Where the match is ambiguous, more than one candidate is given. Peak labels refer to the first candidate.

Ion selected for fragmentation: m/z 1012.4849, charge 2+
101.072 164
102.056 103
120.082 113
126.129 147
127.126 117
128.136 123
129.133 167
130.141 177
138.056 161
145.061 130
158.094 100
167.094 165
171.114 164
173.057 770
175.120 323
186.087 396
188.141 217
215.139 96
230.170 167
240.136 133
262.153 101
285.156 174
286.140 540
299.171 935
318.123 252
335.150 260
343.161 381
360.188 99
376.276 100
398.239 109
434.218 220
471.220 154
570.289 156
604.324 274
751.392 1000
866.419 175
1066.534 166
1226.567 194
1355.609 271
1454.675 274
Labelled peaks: 175.120 y1+ +R, 335.150 y2+ +C(cam), 434.218 y3+ +V, 604.324 y5+ +GL, 751.392 y6+ +F, 866.419 y7+ +D, 1066.534 y9+ +SL, 1226.567 y10+ +C(cam), 1355.609 y11+ +E, 1454.675 y12+ +V, 173.057 b1+ +(carb)-E, 286.140 b2+ +L, 343.161 b3+ +G, 471.220 b4+ +Q, 570.289 b5+ +V, 158.094 y1-NH3+, 318.123 y2-NH3+, 145.061 a1+, 171.114 internal-LG, 186.087 internal-GQ, 285.156 internal-GQV, 299.171 internal-LGQ, 398.239 internal-LGQV, 101.072 imm. Q, 102.056 imm. E, 120.082 imm. F
Rank 1: (carb)-ELGQVVEC(cam)SLDFGLVC(cam)R, 0.99
Monoisotopic mass: 2022.9503 Da; Precursor error: +2.4 ppm; Explained intensity: 80%; Cleavages seen: 14 of 16; Protein: Mucin-5B (MUC5B, Q9HC84); Stretches of unproven order: S9-L10, G13-L14

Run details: Biological source: Homo sapiens. Sample details: material: induced sputum supernatant. Digestion protease: trypsin. Note that fragmentation was by HCD.